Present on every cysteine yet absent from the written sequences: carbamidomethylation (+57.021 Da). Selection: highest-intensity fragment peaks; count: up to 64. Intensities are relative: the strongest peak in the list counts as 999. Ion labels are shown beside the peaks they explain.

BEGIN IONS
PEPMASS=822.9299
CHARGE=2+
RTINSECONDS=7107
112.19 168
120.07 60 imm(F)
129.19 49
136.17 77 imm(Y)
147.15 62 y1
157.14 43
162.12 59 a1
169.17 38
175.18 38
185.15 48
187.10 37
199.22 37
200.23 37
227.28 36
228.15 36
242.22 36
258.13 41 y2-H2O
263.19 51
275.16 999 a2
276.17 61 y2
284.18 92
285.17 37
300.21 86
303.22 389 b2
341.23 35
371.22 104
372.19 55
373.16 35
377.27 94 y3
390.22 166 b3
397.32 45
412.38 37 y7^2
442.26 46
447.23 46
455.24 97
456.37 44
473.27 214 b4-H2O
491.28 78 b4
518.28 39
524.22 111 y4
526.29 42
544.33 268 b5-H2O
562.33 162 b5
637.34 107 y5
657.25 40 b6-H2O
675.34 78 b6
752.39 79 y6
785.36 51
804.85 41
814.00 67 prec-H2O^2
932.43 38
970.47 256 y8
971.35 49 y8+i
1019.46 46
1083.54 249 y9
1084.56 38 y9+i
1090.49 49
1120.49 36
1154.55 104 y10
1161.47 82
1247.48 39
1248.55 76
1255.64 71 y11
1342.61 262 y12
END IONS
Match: (+26)-YLSTALFADLFTEK
Probability: 80%
Alternative assignments: something else 20%

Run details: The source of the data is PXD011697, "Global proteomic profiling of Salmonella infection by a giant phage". Sample conditions: organism: Salmonella enterica serovar Typhimurium; material: cells; medium: M9CA medium with glucose. The protein sample was treated with trypsin for digestion. The data come from Orbitrap Fusion Lumos. Fragment m/z values are accurate only to about 0.5.